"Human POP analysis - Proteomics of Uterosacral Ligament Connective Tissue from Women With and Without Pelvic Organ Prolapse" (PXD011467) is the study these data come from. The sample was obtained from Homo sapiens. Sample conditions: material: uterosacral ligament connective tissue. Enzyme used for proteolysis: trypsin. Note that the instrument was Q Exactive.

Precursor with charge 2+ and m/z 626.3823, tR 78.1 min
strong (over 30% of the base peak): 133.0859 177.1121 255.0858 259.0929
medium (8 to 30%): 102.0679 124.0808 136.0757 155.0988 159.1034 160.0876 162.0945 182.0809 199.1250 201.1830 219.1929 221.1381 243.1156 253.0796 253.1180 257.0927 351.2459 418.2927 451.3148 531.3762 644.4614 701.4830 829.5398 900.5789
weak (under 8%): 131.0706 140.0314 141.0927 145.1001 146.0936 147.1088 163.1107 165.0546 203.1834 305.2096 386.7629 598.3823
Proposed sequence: (+304.21)-LLLGAGAVAY
Confidence: 0.99
Lower-ranked matches: nothing close
Modifications: an iTRAQ 8-plex tag on the N-terminus; Formula: C52[13C]7H98N13[15N]O15; Explained intensity: 25%; Backbone bonds with an ion: 8 of 9; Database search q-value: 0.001; Protein match: Prohibitin-2 (PHB2, Q99623); Protein positions: 25-34; Protein's organism: Homo sapiens; Peptide ends: one end was not made by the enzyme
Interpreted peaks: 182.0809 -> y(1)+ +Y, 253.1180 -> y(2)+ +A, 418.2927 -> b(1)+ +(+304.21)-L, 531.3762 -> b(2)+ +L, 644.4614 -> b(3)+ +L, 701.4830 -> b(4)+ +G, 829.5398 -> b(6)+ +AG, 900.5789 -> b(7)+ +A, 136.0757 -> immonium Y, 305.2096 -> whole tag